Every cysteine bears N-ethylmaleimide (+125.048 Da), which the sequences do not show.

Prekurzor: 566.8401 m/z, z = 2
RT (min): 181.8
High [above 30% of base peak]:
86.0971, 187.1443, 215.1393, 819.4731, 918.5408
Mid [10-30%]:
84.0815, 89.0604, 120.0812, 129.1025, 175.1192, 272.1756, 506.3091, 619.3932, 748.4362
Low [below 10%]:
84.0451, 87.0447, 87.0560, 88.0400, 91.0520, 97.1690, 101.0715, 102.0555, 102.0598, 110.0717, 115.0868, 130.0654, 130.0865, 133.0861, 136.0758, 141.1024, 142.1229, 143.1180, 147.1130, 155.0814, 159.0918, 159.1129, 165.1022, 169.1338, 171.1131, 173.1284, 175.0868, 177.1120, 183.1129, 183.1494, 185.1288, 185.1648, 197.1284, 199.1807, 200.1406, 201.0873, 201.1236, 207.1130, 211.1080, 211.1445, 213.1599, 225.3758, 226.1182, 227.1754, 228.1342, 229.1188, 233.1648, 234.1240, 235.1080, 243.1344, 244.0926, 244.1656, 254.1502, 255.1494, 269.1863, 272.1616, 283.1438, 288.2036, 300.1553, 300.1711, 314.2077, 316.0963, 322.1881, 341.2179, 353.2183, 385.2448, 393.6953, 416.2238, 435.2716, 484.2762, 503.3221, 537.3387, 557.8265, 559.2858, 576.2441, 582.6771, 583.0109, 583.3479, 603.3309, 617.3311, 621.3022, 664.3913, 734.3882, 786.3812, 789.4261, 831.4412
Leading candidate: TIVAEIAIFR (prob. 0.99)
Modifications: none
Calculated mass: 1131.6652 Da
Error: +0.4 ppm
Intensity explained: 61%
Bond coverage: 8 of 9
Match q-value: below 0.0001
Source protein: Obelus (obe, Q9VF56)
Location: 1366-1375
Peaks accounted for: Imm-E-H2O (84.05) | Imm-L/I (86.10) | Imm-E (102.06) | Imm-F (120.08) | internal VA-CO (143.12) | internal VA (171.11) | y1 (175.12) | internal IA (185.13) | internal IV-CO (185.16) | a2 (187.14) | b2-H2O (197.13) | internal AE (201.09) | internal IV (213.16) | b2 (215.14) | internal EI (243.13) | internal VAE (300.16) | b3 (314.21) | y2 (322.19) | b4 (385.24) | y3 (435.27) | y4 (506.31) | y5 (619.39) | y6 (748.44) | y7 (819.47) | y8 (918.54)

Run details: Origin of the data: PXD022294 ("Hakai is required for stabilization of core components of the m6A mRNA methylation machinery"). Sample origin: Drosophila melanogaster. Recorded for this sample: strain: S2R+; material: cells; genotype: control knockdown (lacZ dsRNA). Protease: trypsin. Instrument: Q Exactive Plus, HCD.